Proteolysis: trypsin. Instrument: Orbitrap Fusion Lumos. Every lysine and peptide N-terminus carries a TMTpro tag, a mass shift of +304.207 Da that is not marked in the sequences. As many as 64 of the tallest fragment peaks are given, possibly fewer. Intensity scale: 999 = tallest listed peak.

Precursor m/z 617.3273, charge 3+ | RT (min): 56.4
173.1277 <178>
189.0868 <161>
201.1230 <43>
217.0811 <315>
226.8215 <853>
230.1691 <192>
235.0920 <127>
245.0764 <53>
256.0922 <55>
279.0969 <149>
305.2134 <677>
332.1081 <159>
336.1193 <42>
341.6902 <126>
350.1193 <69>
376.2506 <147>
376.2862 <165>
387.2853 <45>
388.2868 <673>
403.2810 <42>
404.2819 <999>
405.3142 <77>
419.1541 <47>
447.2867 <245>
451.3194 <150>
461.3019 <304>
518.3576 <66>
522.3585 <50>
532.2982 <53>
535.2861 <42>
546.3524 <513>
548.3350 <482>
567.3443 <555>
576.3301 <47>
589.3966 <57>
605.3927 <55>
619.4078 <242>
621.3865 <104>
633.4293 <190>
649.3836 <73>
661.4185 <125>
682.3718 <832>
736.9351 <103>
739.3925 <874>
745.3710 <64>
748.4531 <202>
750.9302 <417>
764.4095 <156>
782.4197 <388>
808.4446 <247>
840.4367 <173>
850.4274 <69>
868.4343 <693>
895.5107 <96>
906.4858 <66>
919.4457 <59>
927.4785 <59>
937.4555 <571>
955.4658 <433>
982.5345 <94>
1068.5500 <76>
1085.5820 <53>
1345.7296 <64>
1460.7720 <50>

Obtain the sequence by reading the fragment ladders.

Charge 3+ and m/z 617.3273 put the neutral mass of the precursor at 1848.960 Da.

For the y series, read from the C-terminus and start from water plus a proton (19.018):
y2 235.0920: +216.0742 = perhaps C + L/I, or D + T, or E + S (order unknown)
y3 350.1193: +115.0273 = D
y4 782.4197: +432.3004 = K(+304.21)
y5 895.5107: +113.0910 = L/I
y6 982.5345: +87.0238 = S
MH+ exceeds the last y ion by 867.43, corresponding to a stretch of undetermined residues

b ladder, starting at 1.007 for a proton, read from the N-terminus:
b1 404.2819: +403.2746 = V with the terminal +304.21
b2 567.3443: +163.0624 = Y
b3 682.3718: +115.0275 = D
b4 739.3925: +57.0207 = G
b5 868.4343: +129.0418 = E
b6 955.4658: +87.0315 = S
b7 1068.5500: +113.0842 = L/I

What the steps support is VYDGESLKD<gap 216.0742>; they leave the rest open. Each L may be isoleucine.

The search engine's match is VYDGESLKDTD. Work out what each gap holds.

- TD: calculated 216.075, observed 216.0742
Peptide mass: 1848.960 Da (calculated).

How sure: high
Ions assigned:
int SL-CO 173.1277
int SL 201.1230
y(2)-H2O 217.0811
y(2) 235.0920
int YD 279.0969
tag ion 305.2134
y(3)-H2O 332.1081
int YDG 336.1193
y(3) 350.1193
a(1) 376.2862
b(1) 404.2819
int KD 548.3350
b(2) 567.3443
int KDT 649.3836
int LKD 661.4185
b(3) 682.3718
b(4) 739.3925
int SLKD 748.4531
b(8)^2 750.9302
y(4)-H2O 764.4095
y(4) 782.4197
b(9)^2 808.4446
a(5) 840.4367
b(5)-H2O 850.4274
b(5) 868.4343
y(5) 895.5107
a(6) 927.4785
b(6)-H2O 937.4555
b(6) 955.4658
y(6) 982.5345
b(7) 1068.5500